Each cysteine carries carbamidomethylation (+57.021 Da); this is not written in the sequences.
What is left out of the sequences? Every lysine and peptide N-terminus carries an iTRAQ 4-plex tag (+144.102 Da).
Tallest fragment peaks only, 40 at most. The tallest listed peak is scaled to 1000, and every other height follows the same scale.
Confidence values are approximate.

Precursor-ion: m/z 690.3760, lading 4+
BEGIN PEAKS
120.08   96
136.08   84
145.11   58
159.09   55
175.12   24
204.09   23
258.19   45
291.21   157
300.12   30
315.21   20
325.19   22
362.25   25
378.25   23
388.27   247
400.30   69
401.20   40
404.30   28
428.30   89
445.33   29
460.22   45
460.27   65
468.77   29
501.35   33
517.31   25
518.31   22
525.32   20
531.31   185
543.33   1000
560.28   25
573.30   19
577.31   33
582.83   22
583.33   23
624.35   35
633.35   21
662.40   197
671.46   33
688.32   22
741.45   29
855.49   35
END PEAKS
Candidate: MLAAPINPSDINMIQGNYGLLPK (confidence 90%)
Modifications: only the fixed ones
Precursor error: -1.9 ppm
Bonds covered: 8 of 22
Taxon: Mus musculus
Residues the ladder does not order: M1-A3, P5-I6, P8-Y18, G19-L20
Assigned peaks:
BEGIN PEAKS
120.08   96 = none
136.08   84 = Y immonium
145.11   58 = cleaved tag
159.09   55 = none
175.12   24 = none
204.09   23 = none
258.19   45 = none
291.21   157 = y1
300.12   30 = int PSD
315.21   20 = none
325.19   22 = int PIN
362.25   25 = none
378.25   23 = none
388.27   247 = y2
400.30   69 = none
401.20   40 = none
404.30   28 = none
428.30   89 = none
445.33   29 = none
460.22   45 = none
460.27   65 = b3
468.77   29 = none
501.35   33 = y3
517.31   25 = none
518.31   22 = none
525.32   20 = none
531.31   185 = b4
543.33   1000 = none
560.28   25 = none
573.30   19 = none
577.31   33 = none
582.83   22 = none
583.33   23 = none
624.35   35 = none
633.35   21 = none
662.40   197 = none
671.46   33 = y5
688.32   22 = none
741.45   29 = b6
855.49   35 = b7
END PEAKS

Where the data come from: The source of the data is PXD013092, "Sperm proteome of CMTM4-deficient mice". Taxonomy: Mus musculus. Recorded for this sample: material: sperm; itraq mix: Cmtm4 knockout and wild type. Peptides were generated by digestion with trypsin. Acquisition was done on Q Exactive.